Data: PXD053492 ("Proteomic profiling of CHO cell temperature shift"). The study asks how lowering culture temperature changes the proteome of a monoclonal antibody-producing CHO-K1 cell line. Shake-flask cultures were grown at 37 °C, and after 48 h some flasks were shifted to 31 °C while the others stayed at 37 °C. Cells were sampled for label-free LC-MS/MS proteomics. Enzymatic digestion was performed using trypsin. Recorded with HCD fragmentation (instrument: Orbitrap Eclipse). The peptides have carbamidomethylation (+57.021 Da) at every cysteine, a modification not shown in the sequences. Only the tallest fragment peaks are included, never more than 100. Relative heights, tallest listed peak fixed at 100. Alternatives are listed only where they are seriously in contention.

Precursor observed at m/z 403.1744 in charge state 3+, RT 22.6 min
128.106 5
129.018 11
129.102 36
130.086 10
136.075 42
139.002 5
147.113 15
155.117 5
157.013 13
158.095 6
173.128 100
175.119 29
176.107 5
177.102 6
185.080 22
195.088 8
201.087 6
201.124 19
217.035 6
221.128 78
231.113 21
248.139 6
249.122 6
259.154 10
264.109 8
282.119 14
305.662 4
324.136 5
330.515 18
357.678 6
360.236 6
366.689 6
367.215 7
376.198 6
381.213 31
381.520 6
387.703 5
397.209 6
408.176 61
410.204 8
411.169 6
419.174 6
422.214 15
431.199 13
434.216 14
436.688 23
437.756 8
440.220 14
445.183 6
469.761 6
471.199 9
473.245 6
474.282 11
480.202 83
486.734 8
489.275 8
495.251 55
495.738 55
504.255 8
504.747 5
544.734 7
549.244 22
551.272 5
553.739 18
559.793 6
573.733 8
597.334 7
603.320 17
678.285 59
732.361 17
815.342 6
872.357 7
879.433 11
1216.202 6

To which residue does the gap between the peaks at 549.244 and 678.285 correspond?
The interval measures 129.041 and matches glutamate (E), residue mass 129.043.

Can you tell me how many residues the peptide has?
Residue count: 10.

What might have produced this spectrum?
TFSGHEDCVR
Chance of being right: 0.99
Alternative assignments: none

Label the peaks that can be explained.
y1-NH3 (158.10), y1 (175.12), a2 (221.13), b2-H2O (231.11), b2 (249.12), int SGH-H2O (264.11), int SGH (282.12), y6++ (408.18), y3 (434.22), y7++ (436.69), y8-H2O++ (471.20), y8++ (480.20), y9-H2O++ (544.73), y4 (549.24), y9++ (553.74), y5 (678.29), y6 (815.34), y7 (872.36)

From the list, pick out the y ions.
y1, y3, y4, y5, y6, y7, y8 and y9.

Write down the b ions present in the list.
b2.

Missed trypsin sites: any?
None were missed.

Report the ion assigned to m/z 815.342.
Peak at m/z 815.342, assigned y6: the last 6 residues (HEDCVR), charge 1+.